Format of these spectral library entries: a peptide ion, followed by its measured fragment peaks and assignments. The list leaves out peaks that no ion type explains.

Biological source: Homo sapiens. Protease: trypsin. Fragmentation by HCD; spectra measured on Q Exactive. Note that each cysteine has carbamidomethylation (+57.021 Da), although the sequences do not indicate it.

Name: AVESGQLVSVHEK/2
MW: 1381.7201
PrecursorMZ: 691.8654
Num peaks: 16
101.0716 22 imm. Q
102.0558 39 imm. E
110.0718 12 imm. H
129.1027 100 y1-H2O
130.0873 11 y1-NH3
143.1182 92 a2
147.1134 12 y1
171.1135 58 b2
341.2173 20 QLV internal
413.2109 37 y3
599.3196 36 y5
698.3819 50 y6
811.4710 15 y7
996.5380 16 y9
1083.5590 19 y10
1212.6160 18 y11
Confidence: firm

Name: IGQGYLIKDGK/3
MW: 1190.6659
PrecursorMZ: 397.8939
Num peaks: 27
84.0452 9 imm. Q-NH3
84.0815 18 imm. K-NH3
86.0972 100 imm. L/I
101.0715 5 imm. Q
129.1026 23 y1-H2O
130.0867 6 y1-NH3
136.0759 16 imm. Y
143.1185 6 a2
147.1134 6 y1
171.1125 1 b2
186.0874 8 GQ internal
187.1079 2 y2-NH3
193.0976 4 GY-CO internal
204.1348 10 y2
221.0920 1 GY internal
243.1097 3 GQG internal
319.1617 5 y3
334.1772 4 GYL internal
429.2463 2 y4-H2O
447.2598 10 y4
502.7753 5 y9-NH3^2+
531.2880 1 y10-NH3^2+
539.8025 2 y10^2+
560.3413 5 y5
656.3916 1 y6-NH3
673.4242 6 y6
893.5096 7 y8
Confidence: firm

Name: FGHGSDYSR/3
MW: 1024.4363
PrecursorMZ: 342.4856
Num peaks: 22
110.0719 20 imm. H
112.0874 5 imm. R-NH3
120.0813 100 imm. F
136.0760 41 imm. Y
158.0926 7 y1-NH3
167.0928 14 GH-CO internal
171.5819 1 b3^2+
175.1194 19 y1
195.0884 28 GH internal
245.1252 3 y2-NH3
252.1094 2 GHG internal
262.1515 28 y2
339.1407 2 GHGS internal
397.1455 4 HGSD internal
411.1813 5 y7^2+
425.2142 16 y3
439.6927 4 y8^2+
540.2401 2 y4
601.2370 1 b6
627.2723 2 y5
666.2852 5 y6-H2O
684.2952 14 y6
Confidence: firm